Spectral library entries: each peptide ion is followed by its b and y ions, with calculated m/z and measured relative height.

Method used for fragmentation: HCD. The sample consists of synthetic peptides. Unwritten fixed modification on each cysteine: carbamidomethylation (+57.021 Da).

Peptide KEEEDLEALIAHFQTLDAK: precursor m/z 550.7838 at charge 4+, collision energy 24
m/z 147.113 | int 30 | annotation y1,
m/z 218.150 | int 140 | annotation y2,
m/z 316.132 | int 20 | annotation b5++,
m/z 333.177 | int 20 | annotation y3,
m/z 372.674 | int 30 | annotation b6++,
m/z 381.877 | int 20 | annotation y10+++,
m/z 387.187 | int 20 | annotation b3,
m/z 419.571 | int 60 | annotation y11+++,
m/z 437.195 | int 90 | annotation b7++,
m/z 443.250 | int 30 | annotation y12+++,
m/z 472.714 | int 70 | annotation b8++,
m/z 480.251 | int 110 | annotation y8++,
m/z 515.769 | int 390 | annotation y9++,
m/z 516.230 | int 30 | annotation b4,
m/z 523.959 | int 20 | annotation y14+++,
m/z 529.256 | int 20 | annotation b9++,
m/z 547.309 | int 30 | annotation y5,
m/z 572.311 | int 719 | annotation y10++,
m/z 628.854 | int 559 | annotation y11++,
m/z 631.257 | int 619 | annotation b5,
m/z 664.372 | int 999 | annotation y12++,
m/z 675.367 | int 20 | annotation y6,
m/z 728.893 | int 390 | annotation y13++,
m/z 744.341 | int 430 | annotation b6,
m/z 785.435 | int 10 | annotation y14++,
m/z 822.436 | int 70 | annotation y7,
m/z 873.384 | int 260 | annotation b7,
m/z 944.421 | int 180 | annotation b8,
m/z 959.495 | int 40 | annotation y8,
m/z 1030.532 | int 50 | annotation y9,
m/z 1057.505 | int 50 | annotation b9

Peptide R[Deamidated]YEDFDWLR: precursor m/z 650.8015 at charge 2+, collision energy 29
m/z 175.119 | int 140 | annotation y1,
m/z 288.203 | int 130 | annotation y2,
m/z 321.156 | int 40 | annotation b2,
m/z 450.198 | int 10 | annotation b3,
m/z 474.282 | int 250 | annotation y3,
m/z 490.727 | int 20 | annotation y7++,
m/z 563.746 | int 20 | annotation b8++,
m/z 572.259 | int 80 | annotation y8++,
m/z 589.309 | int 280 | annotation y4,
m/z 736.378 | int 370 | annotation y5,
m/z 851.405 | int 749 | annotation y6,
m/z 980.447 | int 999 | annotation y7,
m/z 1143.510 | int 180 | annotation y8

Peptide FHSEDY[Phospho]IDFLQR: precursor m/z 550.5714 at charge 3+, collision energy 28
m/z 175.119 | int 300 | annotation y1,
m/z 282.169 | int 170 | annotation y4++,
m/z 285.135 | int 70 | annotation b2,
m/z 303.178 | int 330 | annotation y2,
m/z 416.262 | int 500 | annotation y3,
m/z 563.330 | int 639 | annotation y4,
m/z 616.236 | int 260 | annotation b5,
m/z 678.357 | int 859 | annotation y5,
m/z 859.266 | int 999 | annotation b6,
m/z 972.350 | int 90 | annotation b7,
m/z 1087.377 | int 310 | annotation b8

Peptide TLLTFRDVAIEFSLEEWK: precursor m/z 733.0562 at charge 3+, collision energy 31
m/z 147.113 | int 200 | annotation y1,
m/z 215.139 | int 849 | annotation b2,
m/z 328.223 | int 80 | annotation b3,
m/z 333.192 | int 559 | annotation y2,
m/z 462.235 | int 230 | annotation y3,
m/z 469.735 | int 30 | annotation y7++,
m/z 473.771 | int 40 | annotation b8++,
m/z 509.290 | int 110 | annotation b9++,
m/z 591.277 | int 280 | annotation y4,
m/z 704.361 | int 300 | annotation y5,
m/z 733.364 | int 769 | annotation y12++,
m/z 791.393 | int 579 | annotation y6,
m/z 847.467 | int 120 | annotation b7,
m/z 884.949 | int 140 | annotation y14++,
m/z 935.473 | int 470 | annotation y15++,
m/z 938.462 | int 719 | annotation y7,
m/z 946.536 | int 140 | annotation b8,
m/z 992.015 | int 959 | annotation y16++,
m/z 1017.573 | int 999 | annotation b9,
m/z 1067.504 | int 509 | annotation y8,
m/z 1130.657 | int 270 | annotation b10,
m/z 1180.589 | int 160 | annotation y9,
m/z 1251.626 | int 50 | annotation y10,
m/z 1259.699 | int 250 | annotation b11

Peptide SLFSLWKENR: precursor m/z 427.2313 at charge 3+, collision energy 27
m/z 175.119 | int 20 | annotation y1,
m/z 201.123 | int 140 | annotation b2,
m/z 289.162 | int 40 | annotation y2,
m/z 348.192 | int 30 | annotation b3,
m/z 366.693 | int 110 | annotation y5++,
m/z 418.204 | int 110 | annotation y3,
m/z 423.235 | int 150 | annotation y6++,
m/z 466.751 | int 290 | annotation y7++,
m/z 540.285 | int 999 | annotation y8++,
m/z 546.299 | int 220 | annotation y4,
m/z 596.827 | int 60 | annotation y9++,
m/z 732.379 | int 260 | annotation y5,
m/z 734.387 | int 20 | annotation b6,
m/z 845.463 | int 70 | annotation y6,
m/z 932.495 | int 30 | annotation y7

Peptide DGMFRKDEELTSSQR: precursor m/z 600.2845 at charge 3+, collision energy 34
m/z 173.056 | int 70 | annotation b2,
m/z 175.119 | int 250 | annotation y1,
m/z 289.648 | int 20 | annotation y5++,
m/z 303.178 | int 40 | annotation y2,
m/z 304.096 | int 70 | annotation b3,
m/z 368.184 | int 40 | annotation b6++,
m/z 390.210 | int 140 | annotation y3,
m/z 425.697 | int 120 | annotation b7++,
m/z 477.242 | int 519 | annotation y4,
m/z 490.219 | int 80 | annotation b8++,
m/z 554.740 | int 150 | annotation b9++,
m/z 578.289 | int 999 | annotation y5,
m/z 596.794 | int 20 | annotation y10++,
m/z 607.266 | int 40 | annotation b5,
m/z 611.282 | int 80 | annotation b10++,
m/z 661.806 | int 10 | annotation b11++,
m/z 674.844 | int 50 | annotation y11++,
m/z 691.373 | int 280 | annotation y6,
m/z 735.361 | int 50 | annotation b6,
m/z 748.379 | int 180 | annotation y12++,
m/z 813.899 | int 50 | annotation y13++,
m/z 820.416 | int 80 | annotation y7,
m/z 842.410 | int 30 | annotation y14++,
m/z 850.388 | int 40 | annotation b7,
m/z 949.458 | int 40 | annotation y8,
m/z 979.430 | int 20 | annotation b8,
m/z 1064.485 | int 20 | annotation y9,
m/z 1108.473 | int 50 | annotation b9

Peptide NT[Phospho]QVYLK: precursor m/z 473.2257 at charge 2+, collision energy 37
m/z 147.113 | int 999 | annotation y1,
m/z 260.197 | int 609 | annotation y2,
m/z 296.064 | int 30 | annotation b2,
m/z 423.260 | int 659 | annotation y3,
m/z 424.123 | int 30 | annotation b3,
m/z 522.329 | int 400 | annotation y4,
m/z 523.191 | int 30 | annotation b4,
m/z 650.387 | int 170 | annotation y5

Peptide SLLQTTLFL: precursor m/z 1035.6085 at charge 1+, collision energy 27
m/z 201.123 | int 472 | annotation b2,
m/z 279.170 | int 527 | annotation y2,
m/z 314.207 | int 694 | annotation b3,
m/z 392.254 | int 166 | annotation y3,
m/z 442.266 | int 999 | annotation b4,
m/z 493.302 | int 111 | annotation y4,
m/z 543.314 | int 916 | annotation b5,
m/z 594.350 | int 278 | annotation y5,
m/z 644.361 | int 999 | annotation b6,
m/z 722.408 | int 694 | annotation y6,
m/z 757.445 | int 999 | annotation b7,
m/z 835.492 | int 83 | annotation y7,
m/z 904.514 | int 777 | annotation b8

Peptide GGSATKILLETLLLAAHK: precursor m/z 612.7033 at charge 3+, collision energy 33
m/z 115.050 | int 20 | annotation b2,
m/z 147.113 | int 80 | annotation y1,
m/z 202.082 | int 70 | annotation b3,
m/z 270.169 | int 30 | annotation y5++,
m/z 273.119 | int 30 | annotation b4,
m/z 284.172 | int 430 | annotation y2,
m/z 326.711 | int 80 | annotation y6++,
m/z 355.209 | int 220 | annotation y3,
m/z 364.719 | int 40 | annotation b8++,
m/z 374.167 | int 70 | annotation b5,
m/z 383.253 | int 60 | annotation y7++,
m/z 421.261 | int 40 | annotation b9++,
m/z 426.246 | int 509 | annotation y4,
m/z 433.777 | int 70 | annotation y8++,
m/z 485.782 | int 50 | annotation b10++,
m/z 498.298 | int 40 | annotation y9++,
m/z 502.262 | int 90 | annotation b6,
m/z 536.306 | int 110 | annotation b11++,
m/z 539.330 | int 949 | annotation y5,
m/z 554.840 | int 10 | annotation y10++,
m/z 592.848 | int 40 | annotation b12++,
m/z 615.346 | int 290 | annotation b7,
m/z 652.414 | int 999 | annotation y6,
m/z 728.430 | int 470 | annotation b8,
m/z 731.971 | int 30 | annotation y13++,
m/z 765.498 | int 300 | annotation y7,
m/z 782.495 | int 50 | annotation y14++,
m/z 818.014 | int 10 | annotation y15++,
m/z 841.514 | int 300 | annotation b9,
m/z 866.546 | int 310 | annotation y8,
m/z 970.557 | int 230 | annotation b10,
m/z 995.588 | int 170 | annotation y9,
m/z 1071.604 | int 240 | annotation b11,
m/z 1108.672 | int 50 | annotation y10,
m/z 1184.688 | int 80 | annotation b12,
m/z 1221.757 | int 40 | annotation y11,
m/z 1297.773 | int 10 | annotation b13